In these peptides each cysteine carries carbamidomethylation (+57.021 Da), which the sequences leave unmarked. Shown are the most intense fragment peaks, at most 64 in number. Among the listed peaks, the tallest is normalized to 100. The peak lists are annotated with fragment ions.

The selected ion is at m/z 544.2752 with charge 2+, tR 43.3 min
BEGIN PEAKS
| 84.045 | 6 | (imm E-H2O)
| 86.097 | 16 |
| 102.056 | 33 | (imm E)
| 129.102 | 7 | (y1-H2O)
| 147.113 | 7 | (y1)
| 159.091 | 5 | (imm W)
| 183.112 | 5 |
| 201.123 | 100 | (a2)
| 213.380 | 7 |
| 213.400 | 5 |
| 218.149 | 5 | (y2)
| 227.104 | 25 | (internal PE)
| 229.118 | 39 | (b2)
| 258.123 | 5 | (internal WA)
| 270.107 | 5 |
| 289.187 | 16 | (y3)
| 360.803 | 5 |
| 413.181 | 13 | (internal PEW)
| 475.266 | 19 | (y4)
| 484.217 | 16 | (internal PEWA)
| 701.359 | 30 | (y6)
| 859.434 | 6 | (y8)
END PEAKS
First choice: VEGTPEWAAK (99%)
Formula: C49H74N12O16; Calculated monoisotopic mass: 1086.5346 Da; Mass error: +1.2 ppm; Share of listed intensity explained: 88%; Backbone bonds with an ion: 6 of 9; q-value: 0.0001; Precursor neutral mass: 1086.536 Da; Residues whose order the peaks leave open: V1-E2, G3-T4, P5-E6

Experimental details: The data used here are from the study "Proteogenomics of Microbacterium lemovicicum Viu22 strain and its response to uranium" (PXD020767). The sample comes from Microbacterium sp. LEw-1055. Conditions of this sample: strain: Viu22. Proteins were digested with trypsin. Data acquired on Q Exactive HF.